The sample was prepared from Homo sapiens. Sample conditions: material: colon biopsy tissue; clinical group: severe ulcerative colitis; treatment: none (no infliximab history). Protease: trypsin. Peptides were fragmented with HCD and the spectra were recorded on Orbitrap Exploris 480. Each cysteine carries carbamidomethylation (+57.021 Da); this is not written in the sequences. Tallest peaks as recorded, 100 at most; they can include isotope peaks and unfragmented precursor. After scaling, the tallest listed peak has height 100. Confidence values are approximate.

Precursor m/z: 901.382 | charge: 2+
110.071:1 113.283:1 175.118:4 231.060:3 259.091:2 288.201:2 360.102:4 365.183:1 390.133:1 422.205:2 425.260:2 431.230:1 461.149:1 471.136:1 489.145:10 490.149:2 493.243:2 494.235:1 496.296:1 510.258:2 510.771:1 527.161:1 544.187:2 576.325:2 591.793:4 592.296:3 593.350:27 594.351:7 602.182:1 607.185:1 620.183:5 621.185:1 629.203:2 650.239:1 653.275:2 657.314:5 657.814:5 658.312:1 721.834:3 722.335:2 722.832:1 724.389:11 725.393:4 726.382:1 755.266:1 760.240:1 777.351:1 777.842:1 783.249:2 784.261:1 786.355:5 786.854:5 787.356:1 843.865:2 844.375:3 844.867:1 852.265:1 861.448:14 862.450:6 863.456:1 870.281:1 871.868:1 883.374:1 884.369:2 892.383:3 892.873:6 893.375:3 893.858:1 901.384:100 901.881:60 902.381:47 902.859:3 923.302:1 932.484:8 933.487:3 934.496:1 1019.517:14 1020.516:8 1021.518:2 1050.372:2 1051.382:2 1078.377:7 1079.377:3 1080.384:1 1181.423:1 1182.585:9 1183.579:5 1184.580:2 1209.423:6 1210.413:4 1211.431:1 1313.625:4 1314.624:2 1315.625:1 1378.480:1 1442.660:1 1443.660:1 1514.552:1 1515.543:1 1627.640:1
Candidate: DDEEMYSAHMPAHLR
Estimated probability: 99%
Modifications: none
Molecular formula: C75H112N22O26S2
Calculated mass: 1800.7560 Da
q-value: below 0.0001
From protein: Marginal zone B- and B1-cell-specific protein (MZB1, Q8WU39)
Organism: Homo sapiens
Observed mass: 1800.749 Da
Specificity: one end was not made by the enzyme
Fragment assignments:
- precursor^2+, 901.384
- precursor^2+ 13C, 901.881
- precursor^2+ 13C2, 902.381
- y5, 593.350
- y9, 1019.517
- y7, 861.448
- y6, 724.389
- b4, 489.145
- y10, 1182.585
- y8, 932.484
- y9 13C, 1020.516
- y5 13C, 594.351
- b9, 1078.377
- b10, 1209.423
- precursor-17^2+, 892.873
- y7 13C, 862.450
- y10 13C, 1183.579
- y13^2+, 786.355
- y11^2+, 657.314
- y11^2+ 13C, 657.814
- b5, 620.183
- y13^2+ 13C, 786.854
- y1, 175.118
- y6 13C, 725.393
- b3, 360.102
- y10^2+, 591.793
- y11, 1313.625
- precursor-17^2+ 13C, 893.375
- y8 13C, 933.487
- b9 13C, 1079.377
- y12^2+, 721.834
- y10^2+ 13C, 592.296
- precursor-18^2+, 892.383
- b2, 231.060
- y11 13C, 1314.624
- y9^2+, 510.258
- b4 13C, 490.149
- y14^2+, 843.865
- b6, 783.249
- y9 13C2, 1021.518
- y12^2+ 13C, 722.335
- y3, 425.260
- y2, 288.201
- int(EE), 259.091
- y10 13C2, 1184.580
- y5-17, 576.325
- a10, 1181.423
- y11 13C2, 1315.625
- b5 13C, 621.185
- b8-18, 923.302
- y13^2+ 13C2, 787.356
- y7 13C2, 863.456
- imm. H, 110.071
- y12, 1442.660
- y4, 496.296
- y13-18^2+, 777.351
- b7, 870.281
- y7^2+, 431.230
- int(EEM), 390.133
- b7-18, 852.265
- y11^2+ 13C2, 658.312
- b4-18, 471.136
- y13-17^2+, 777.842
- b14, 1627.640
- b13, 1514.552
- b9 13C2, 1080.384
- y12^2+ 13C2, 722.832
- a4, 461.149
- y12 13C, 1443.660
- b13 13C, 1515.543
- y8 13C2, 934.496